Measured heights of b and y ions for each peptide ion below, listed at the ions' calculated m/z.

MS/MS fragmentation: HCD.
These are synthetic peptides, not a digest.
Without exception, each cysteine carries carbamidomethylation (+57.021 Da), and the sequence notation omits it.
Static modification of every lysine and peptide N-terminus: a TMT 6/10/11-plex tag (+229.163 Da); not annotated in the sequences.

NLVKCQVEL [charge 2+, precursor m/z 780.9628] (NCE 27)
(715.416 100) = b8^2+
(650.894 79) = b7^2+
(601.360 40) = b6^2+
(457.297 17) = b2
(556.366 13) = b3
(344.213 11) = b1
(1005.560 11) = y6
(1104.628 8) = y7
(537.331 6) = b5^2+
(1217.713 5) = y8
(913.624 4) = b4
(648.302 2) = y5
(488.271 1) = y4

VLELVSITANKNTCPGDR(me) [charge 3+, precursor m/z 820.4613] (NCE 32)
(189.135 100) = y1
(329.239 63) = b1
(1136.125 63) = b17^2+
(1066.073 52) = y17^2+
(571.365 39) = b3
(783.518 38) = b5
(838.933 35) = y13^2+
(684.449 32) = b4
(458.236 30) = y4
(1001.574 30) = b14^2+
(814.013 26) = b11^2+
(945.009 26) = y15^2+
(1009.531 24) = y16^2+
(442.323 23) = b2
(738.875 22) = y11^2+
(870.550 21) = b6
(888.467 20) = y14^2+
(871.035 14) = b12^2+
(795.417 13) = y12^2+
(833.357 13) = y7
(688.351 11) = y10^2+
(921.559 11) = b13^2+
(652.833 9) = y9^2+
(1304.658 9) = y9
(595.811 7) = y8^2+
(1078.611 7) = b16^2+
(618.266 6) = y5
(719.314 6) = y6
(983.634 6) = b7
(1476.743 6) = y11

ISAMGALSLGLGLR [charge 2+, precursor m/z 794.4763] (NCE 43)
(760.422 100) = b6
(1245.698 92) = y13
(175.119 90) = y1
(343.254 90) = b1
(689.385 83) = b5
(430.286 75) = b2
(501.323 66) = b3
(873.507 43) = b7
(632.364 41) = b4
(960.539 39) = b8
(956.589 29) = y10
(1158.666 24) = y12
(1087.629 23) = y11
(515.330 21) = y5
(628.414 21) = y6
(828.530 19) = y8
(458.309 15) = y4
(715.446 15) = y7
(1130.644 14) = b10

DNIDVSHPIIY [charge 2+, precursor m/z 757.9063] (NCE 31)
(873.452 100) = b6
(610.827 75) = b9^2+
(1010.510 65) = b7
(505.759 62) = b7^2+
(687.351 45) = b4
(667.369 37) = b10^2+
(786.419 31) = b5
(554.285 25) = b8^2+
(505.302 21) = y4
(295.165 17) = y2
(572.324 7) = b3
(345.197 4) = b1
(459.240 3) = b2

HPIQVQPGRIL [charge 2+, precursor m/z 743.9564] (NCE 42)
(367.229 100) = b1
(1120.684 76) = y10
(555.361 28) = y5
(705.424 14) = b4
(577.366 11) = b3
(910.547 10) = y8
(782.488 8) = y7
(804.493 8) = b5
(683.420 7) = y6
(464.282 6) = b2
(932.552 6) = b6
(1023.631 5) = y9
(401.287 4) = y3
(245.186 3) = y2
(402.750 2) = b5^2+
(621.867 2) = b9^2+
(1086.626 2) = b8
(132.102 1) = y1
(458.309 1) = y4

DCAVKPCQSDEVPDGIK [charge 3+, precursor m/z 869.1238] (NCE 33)
(758.461 100) = y5
(874.921 92) = b11^2+
(546.381 73) = y3
(810.400 61) = b10^2+
(924.455 43) = b12^2+
(516.799 40) = b5^2+
(376.276 37) = y1
(1030.495 22) = b14^2+
(1032.591 20) = b5
(576.265 17) = b3
(675.333 17) = b4
(345.197 14) = b1
(986.572 14) = y7
(857.529 13) = y6
(709.370 11) = b8^2+
(1573.773 11) = y12
(661.408 10) = y4
(752.886 10) = b9^2+
(1188.631 10) = y9
(966.019 9) = y13^2+
(645.341 8) = b7^2+
(379.734 7) = y5^2+
(505.228 7) = b2
(1101.599 5) = y8
(1115.548 5) = b16^2+
(1131.087 5) = y16^2+
(489.360 3) = y2
(1015.553 3) = y14^2+
(1059.006 2) = b15^2+